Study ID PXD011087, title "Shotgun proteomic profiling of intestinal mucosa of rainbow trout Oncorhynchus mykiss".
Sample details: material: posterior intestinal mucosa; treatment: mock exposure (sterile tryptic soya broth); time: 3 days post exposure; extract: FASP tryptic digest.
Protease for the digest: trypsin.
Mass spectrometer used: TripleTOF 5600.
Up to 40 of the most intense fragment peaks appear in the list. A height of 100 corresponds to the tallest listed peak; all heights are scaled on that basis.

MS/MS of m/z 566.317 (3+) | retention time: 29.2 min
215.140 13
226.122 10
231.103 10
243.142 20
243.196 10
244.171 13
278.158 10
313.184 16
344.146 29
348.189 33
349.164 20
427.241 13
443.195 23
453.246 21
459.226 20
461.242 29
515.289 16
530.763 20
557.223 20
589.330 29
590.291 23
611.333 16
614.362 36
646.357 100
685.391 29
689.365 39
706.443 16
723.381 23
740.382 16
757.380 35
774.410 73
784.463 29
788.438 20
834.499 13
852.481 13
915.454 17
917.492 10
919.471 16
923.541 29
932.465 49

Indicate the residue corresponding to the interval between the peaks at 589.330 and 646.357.
Subtraction gives 57.027, which matches the residue mass of glycine (G) (57.021).

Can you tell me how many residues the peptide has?
Residue count: 16.

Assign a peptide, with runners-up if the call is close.
AQLKPVQSAQGLQSNK (confidence 0.99)

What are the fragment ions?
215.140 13 unassigned
226.122 10 unassigned
231.103 10 unassigned
243.142 20 unassigned
243.196 10 unassigned
244.171 13 unassigned
278.158 10 unassigned
313.184 16 b3
344.146 29 unassigned
348.189 33 y3
349.164 20 unassigned
427.241 13 unassigned
443.195 23 unassigned
453.246 21 unassigned
459.226 20 y4-NH3
461.242 29 unassigned
515.289 16 unassigned
530.763 20 y10++
557.223 20 unassigned
589.330 29 y5
590.291 23 unassigned
611.333 16 unassigned
614.362 36 unassigned
646.357 100 y6
685.391 29 unassigned
689.365 39 unassigned
706.443 16 unassigned
723.381 23 unassigned
740.382 16 unassigned
757.380 35 y7-NH3
774.410 73 y7
784.463 29 unassigned
788.438 20 unassigned
834.499 13 b8-H2O
852.481 13 b8
915.454 17 y9-NH3
917.492 10 unassigned
919.471 16 unassigned
923.541 29 b9
932.465 49 y9